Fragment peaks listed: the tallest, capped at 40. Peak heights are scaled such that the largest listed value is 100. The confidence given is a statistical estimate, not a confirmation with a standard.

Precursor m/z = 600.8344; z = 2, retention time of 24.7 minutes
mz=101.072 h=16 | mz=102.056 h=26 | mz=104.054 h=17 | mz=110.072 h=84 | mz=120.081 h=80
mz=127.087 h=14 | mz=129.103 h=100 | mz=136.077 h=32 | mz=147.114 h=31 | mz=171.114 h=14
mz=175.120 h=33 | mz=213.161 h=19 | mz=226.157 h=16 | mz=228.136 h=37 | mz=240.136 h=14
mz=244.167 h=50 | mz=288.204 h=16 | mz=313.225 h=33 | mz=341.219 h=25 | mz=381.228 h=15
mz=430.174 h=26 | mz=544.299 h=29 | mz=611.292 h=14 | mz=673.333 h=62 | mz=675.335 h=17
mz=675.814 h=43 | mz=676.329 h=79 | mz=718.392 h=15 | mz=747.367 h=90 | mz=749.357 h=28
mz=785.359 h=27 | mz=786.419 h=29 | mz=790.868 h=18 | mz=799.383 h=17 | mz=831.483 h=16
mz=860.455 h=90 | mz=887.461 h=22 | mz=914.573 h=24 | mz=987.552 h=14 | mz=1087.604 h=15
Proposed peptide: LGGILAGSDELR 99%
Share of listed intensity explained: 35% | Backbone bonds with an ion: 8 of 11 | Taxon: Acididesulfobacillus acetoxydans | Measured neutral mass: 1199.654 Da
Ion assignments:
mz=101.072 h=16 annotation=none | mz=102.056 h=26 annotation=immonium E | mz=104.054 h=17 annotation=none | mz=110.072 h=84 annotation=none | mz=120.081 h=80 annotation=none
mz=127.087 h=14 annotation=none | mz=129.103 h=100 annotation=none | mz=136.077 h=32 annotation=none | mz=147.114 h=31 annotation=none | mz=171.114 h=14 annotation=b2
mz=175.120 h=33 annotation=y1 | mz=213.161 h=19 annotation=none | mz=226.157 h=16 annotation=none | mz=228.136 h=37 annotation=b3 | mz=240.136 h=14 annotation=none
mz=244.167 h=50 annotation=none | mz=288.204 h=16 annotation=y2 | mz=313.225 h=33 annotation=a4 | mz=341.219 h=25 annotation=b4 | mz=381.228 h=15 annotation=none
mz=430.174 h=26 annotation=none | mz=544.299 h=29 annotation=y11^2 | mz=611.292 h=14 annotation=none | mz=673.333 h=62 annotation=none | mz=675.335 h=17 annotation=none
mz=675.814 h=43 annotation=none | mz=676.329 h=79 annotation=y6 | mz=718.392 h=15 annotation=none | mz=747.367 h=90 annotation=y7 | mz=749.357 h=28 annotation=none
mz=785.359 h=27 annotation=none | mz=786.419 h=29 annotation=none | mz=790.868 h=18 annotation=none | mz=799.383 h=17 annotation=none | mz=831.483 h=16 annotation=none
mz=860.455 h=90 annotation=y8 | mz=887.461 h=22 annotation=none | mz=914.573 h=24 annotation=none | mz=987.552 h=14 annotation=none | mz=1087.604 h=15 annotation=none

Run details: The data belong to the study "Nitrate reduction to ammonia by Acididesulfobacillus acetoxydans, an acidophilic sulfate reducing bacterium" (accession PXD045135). The origin of the sample is Acididesulfobacillus acetoxydans. Sample details: strain: DSM 29876; material: cells; medium: anoxic basal medium with glycerol and yeast extract; time: mid-exponential phase; treatment: nitrate as electron acceptor (20 mM nitrate). The protease here was trypsin. Instrument: Orbitrap Exploris 480; fragmentation: HCD.